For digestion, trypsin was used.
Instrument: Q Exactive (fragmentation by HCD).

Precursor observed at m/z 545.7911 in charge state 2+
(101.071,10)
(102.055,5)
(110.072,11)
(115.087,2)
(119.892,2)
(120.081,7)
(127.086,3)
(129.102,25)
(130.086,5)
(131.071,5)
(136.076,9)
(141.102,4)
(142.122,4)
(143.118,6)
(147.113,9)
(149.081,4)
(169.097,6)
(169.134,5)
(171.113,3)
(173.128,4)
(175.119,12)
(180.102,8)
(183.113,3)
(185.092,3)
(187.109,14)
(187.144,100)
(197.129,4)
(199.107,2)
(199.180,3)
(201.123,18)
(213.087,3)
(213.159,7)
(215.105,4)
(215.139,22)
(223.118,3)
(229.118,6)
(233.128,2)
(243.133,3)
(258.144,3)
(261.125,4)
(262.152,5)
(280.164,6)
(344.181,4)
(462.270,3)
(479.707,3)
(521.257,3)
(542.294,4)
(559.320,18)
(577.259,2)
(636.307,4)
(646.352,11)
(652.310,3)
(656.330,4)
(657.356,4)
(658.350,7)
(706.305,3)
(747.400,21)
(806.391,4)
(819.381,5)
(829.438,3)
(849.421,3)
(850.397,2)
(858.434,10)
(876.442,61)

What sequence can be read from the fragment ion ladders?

Neutral precursor mass: 1089.568 Da, from m/z 545.7911 at charge 2+.

Reading from the C-terminal end, the y series starts at water plus a proton (19.018):
y1 175.119: +156.101 = R
y2 262.152: +87.033 = S
y4 462.270: +200.118 = a gap that may be L/I + S, or T + V (this step gives no order)
y5 559.320: +97.050 = P
y6 646.352: +87.032 = S
y7 747.400: +101.048 = T
y8 876.442: +129.042 = E
From the final y ion to the full peptide (MH+): 214.13 = a gap that may be L/I + T (this step gives no order)

The b series is read from the N-terminus and starts from a proton (1.007):
b2 215.139: +214.132 = a gap that may be L/I + T (this step gives no order)
b3 344.181: +129.042 = E
b 829.438: +485.257 = a gap (residues unknown)
Final b -> MH+ less water: 243.13 = a gap that may be D + K, or R + S (this step gives no order)

What the steps support is <214.132>ETSP<200.118>SR; they leave the rest open.

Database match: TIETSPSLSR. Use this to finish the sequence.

TI weighs 214.132, for the gap of 214.132.
SL weighs 200.116, for the gap of 200.118.
Calculated mass 1089.567 Da; observed 1089.568 Da.

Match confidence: 99%
Peaks accounted for: {"y1": 175.119, "y2": 262.152, "y4": 462.270, "y5": 559.320, "y5^2+": 280.164, "y6": 646.352, "y7": 747.400, "y8": 876.442, "b2": 215.139, "b3": 344.181, "b8": 829.438, "y5-NH3": 542.294, "y8-H2O": 858.434, "b2-H2O": 197.129, "a2": 187.144, "SL-CO internal": 173.128, "SL-H2O internal": 183.113, "SP internal": 185.092, "SL internal": 201.123, "IE internal": 243.133, "Imm-E": 102.055}